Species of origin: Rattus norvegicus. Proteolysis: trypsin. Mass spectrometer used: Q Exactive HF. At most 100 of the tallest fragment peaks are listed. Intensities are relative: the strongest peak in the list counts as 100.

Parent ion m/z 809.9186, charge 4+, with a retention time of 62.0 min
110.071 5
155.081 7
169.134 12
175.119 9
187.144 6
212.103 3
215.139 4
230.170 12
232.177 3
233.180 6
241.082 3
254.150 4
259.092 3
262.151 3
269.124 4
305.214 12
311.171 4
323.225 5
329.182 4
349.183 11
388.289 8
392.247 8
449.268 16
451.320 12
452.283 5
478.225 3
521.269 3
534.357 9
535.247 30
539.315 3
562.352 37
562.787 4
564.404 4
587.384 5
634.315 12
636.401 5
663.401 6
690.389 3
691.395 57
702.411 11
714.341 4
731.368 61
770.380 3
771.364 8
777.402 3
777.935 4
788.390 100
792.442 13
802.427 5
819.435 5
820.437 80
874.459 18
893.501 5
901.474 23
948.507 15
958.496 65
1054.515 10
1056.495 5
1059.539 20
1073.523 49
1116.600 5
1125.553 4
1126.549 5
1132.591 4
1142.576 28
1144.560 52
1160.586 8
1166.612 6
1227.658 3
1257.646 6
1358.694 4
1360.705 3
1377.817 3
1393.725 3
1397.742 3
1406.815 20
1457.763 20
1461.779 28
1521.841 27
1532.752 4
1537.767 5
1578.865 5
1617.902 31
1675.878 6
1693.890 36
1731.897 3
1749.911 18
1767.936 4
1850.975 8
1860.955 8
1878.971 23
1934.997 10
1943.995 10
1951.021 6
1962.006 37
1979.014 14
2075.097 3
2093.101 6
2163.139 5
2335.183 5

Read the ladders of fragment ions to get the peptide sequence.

The precursor m/z of 809.9186 at charge 4+ translates to a neutral mass of 3235.645 Da.

y ions in order from the C-terminus, measured from water plus a proton (19.018):
y1 175.119: +156.101 = R
y2 262.151: +87.032 = S
y3 349.183: +87.032 = S
y4 478.225: +129.042 = E
y5 535.247: +57.022 = G
y6 634.315: +99.068 = V
y7 731.368: +97.053 = P
y8 788.390: +57.022 = G
y9 901.474: +113.084 = L/I
y10 958.496: +57.022 = G
y11 1073.523: +115.027 = perhaps D
y12 1144.560: +71.037 = A
y13 1257.646: +113.086 = L/I
y14 1358.694: +101.048 = T
What is left from the last y ion to MH+: 1877.96 = an unassigned stretch

b series (read from the N-terminus; start 1.007, a proton):
b1 392.247: +391.240 = S with the terminal +304.21
b2 449.268: +57.021 = G
b3 562.352: +113.084 = L/I
b4 691.395: +129.043 = E
b5 820.437: +129.042 = E
b ion 1406.815: +586.378 = an unassigned stretch
b ion 1521.841: +115.026 = D
b ion 1578.865: +57.024 = G
b ion 1693.890: +115.025 = D
b ion 1878.971: +185.081 = possibly A + N, or G + Q (order not shown)
b ion 2093.101: +214.130 = possibly L/I + T (order not shown)

From these steps alone: [+304.2071]-SGLEE[586.378]DGD[185.081]TLA[115.027]GLGPVGESSR. L stands for leucine or isoleucine, which have the same mass.

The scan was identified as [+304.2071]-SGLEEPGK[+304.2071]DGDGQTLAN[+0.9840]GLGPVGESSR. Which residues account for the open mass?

- PGK[+304.2071]: calculated 586.376, observed 586.378
- GQ: calculated 185.080, observed 185.081
- N[+0.9840]: calculated 115.027, observed 115.027
Calculated mass 3235.645 Da; observed 3235.645 Da.

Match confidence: 99%
Explained peaks:
175.12 y1
262.15 y2
349.18 y3
478.23 y4
535.25 y5
634.32 y6
731.37 y7
788.39 y8
901.47 y9
958.50 y10
1073.52 y11
1144.56 y12
1257.65 y13
1358.69 y14
1160.59 y21++
392.25 b1
449.27 b2
562.35 b3
691.40 b4
820.44 b5
1406.82 b8
1521.84 b9
1578.87 b10
1693.89 b11
1878.97 b13
2093.10 b15
714.34 y7-NH3
770.38 y8-H2O
771.36 y8-NH3
1056.50 y11-NH3
1126.55 y12-H2O
802.43 b5-H2O
1675.88 b11-H2O
1860.96 b13-H2O
1962.01 b14-H2O
2075.10 b15-H2O
534.36 a3
663.40 a4
792.44 a5
1850.98 a13
155.08 int PG
187.14 int TL-CO
215.14 int TL
241.08 int EE-H2O
254.15 int GPV
259.09 int EE
311.17 int GPVG
587.38 int PGK[+304.2071]
702.41 int PGK[+304.2071]D
874.46 int PGK[+304.2071]DGD
305.21 whole tag